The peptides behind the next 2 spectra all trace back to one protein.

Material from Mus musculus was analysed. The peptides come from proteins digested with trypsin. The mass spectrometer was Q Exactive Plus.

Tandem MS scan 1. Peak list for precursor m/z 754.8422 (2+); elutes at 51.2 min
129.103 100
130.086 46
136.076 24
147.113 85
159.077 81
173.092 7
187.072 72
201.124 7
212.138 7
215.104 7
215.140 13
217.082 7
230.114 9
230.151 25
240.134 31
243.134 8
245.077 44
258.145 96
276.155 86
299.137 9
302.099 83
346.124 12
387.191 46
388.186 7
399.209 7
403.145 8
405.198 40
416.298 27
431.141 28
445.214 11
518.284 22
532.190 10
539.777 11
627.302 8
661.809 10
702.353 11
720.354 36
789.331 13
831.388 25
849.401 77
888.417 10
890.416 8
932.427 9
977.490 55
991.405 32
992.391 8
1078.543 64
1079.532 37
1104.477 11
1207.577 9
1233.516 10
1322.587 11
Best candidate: DADETKEW[+15.9949]IEEK (fairly confident)
What each peak is:
129.103 100 y1-H2O+
130.086 46 y1-NH3+
136.076 24 ?
147.113 85 y1+
159.077 81 a2+
173.092 7 ?
187.072 72 b2+
201.124 7 ?
212.138 7 int TK-H2O
215.104 7 ?
215.140 13 int IE-CO
217.082 7 int DE-CO
230.114 9 ?
230.151 25 int TK
240.134 31 ?
243.134 8 int IE
245.077 44 int DE
258.145 96 y2-H2O+
276.155 86 y2+
299.137 9 ?
302.099 83 b3+
346.124 12 int DET
387.191 46 y3-H2O+
388.186 7 ?
399.209 7 ?
403.145 8 a4+
405.198 40 y3+
416.298 27 ?
431.141 28 b4+
445.214 11 ?
518.284 22 y4+
532.190 10 b5+
539.777 11 y8++
627.302 8 ?
661.809 10 y10++
702.353 11 y5-H2O+
720.354 36 y5+
789.331 13 b7+
831.388 25 y6-H2O+
849.401 77 y6+
888.417 10 ?
890.416 8 ?
932.427 9 ?
977.490 55 y7+
991.405 32 b8+
992.391 8 ?
1078.543 64 y8+
1079.532 37 ?
1104.477 11 b9+
1207.577 9 y9+
1233.516 10 b10+
1322.587 11 ?

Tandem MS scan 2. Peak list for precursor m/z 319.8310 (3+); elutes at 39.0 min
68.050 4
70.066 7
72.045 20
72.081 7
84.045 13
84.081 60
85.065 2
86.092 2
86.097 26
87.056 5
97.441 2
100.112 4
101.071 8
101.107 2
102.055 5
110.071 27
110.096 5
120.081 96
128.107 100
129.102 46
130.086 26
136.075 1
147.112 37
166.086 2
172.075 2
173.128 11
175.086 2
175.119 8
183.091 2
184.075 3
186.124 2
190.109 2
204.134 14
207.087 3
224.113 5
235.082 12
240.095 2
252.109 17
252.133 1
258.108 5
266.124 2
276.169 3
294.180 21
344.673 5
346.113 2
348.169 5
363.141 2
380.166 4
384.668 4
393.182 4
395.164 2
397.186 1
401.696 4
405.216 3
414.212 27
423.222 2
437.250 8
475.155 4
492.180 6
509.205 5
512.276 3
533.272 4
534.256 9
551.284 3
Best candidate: [+42.0106]-LNHQEFK (fairly confident)
What each peak is:
68.050 4 ?
70.066 7 ?
72.045 20 ?
72.081 7 ?
84.045 13 imm(E-H2O)
84.081 60 imm(K-NH3)
85.065 2 ?
86.092 2 ?
86.097 26 imm(L/I)
87.056 5 imm(N)
97.441 2 ?
100.112 4 ?
101.071 8 imm(Q)
101.107 2 imm(K)
102.055 5 imm(E)
110.071 27 imm(H)
110.096 5 ?
120.081 96 imm(F)
128.107 100 a1+
129.102 46 y1-H2O+
130.086 26 y1-NH3+
136.075 1 ?
147.112 37 y1+
166.086 2 ?
172.075 2 ?
173.128 11 ?
175.086 2 ?
175.119 8 ?
183.091 2 ?
184.075 3 ?
186.124 2 ?
190.109 2 ?
204.134 14 ?
207.087 3 ?
224.113 5 int NH-CO
235.082 12 ?
240.095 2 int QE-H2O
252.109 17 int NH
252.133 1 b2-H2O+
258.108 5 int QE
266.124 2 int HQ
276.169 3 y2-H2O+
294.180 21 y2+
344.673 5 y5++
346.113 2 ?
348.169 5 ?
363.141 2 ?
380.166 4 int NHQ
384.668 4 ?
393.182 4 y6-NH3++
395.164 2 int HQE
397.186 1 b6-H2O++
401.696 4 y6++
405.216 3 y3-H2O+
414.212 27 ?
423.222 2 y3+
437.250 8 ?
475.155 4 ?
492.180 6 ?
509.205 5 int NHQE
512.276 3 ?
533.272 4 y4-H2O+
534.256 9 y4-NH3+
551.284 3 y4+

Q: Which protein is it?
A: Spectrin alpha chain, non-erythrocytic 1 (Sptan1, P16546).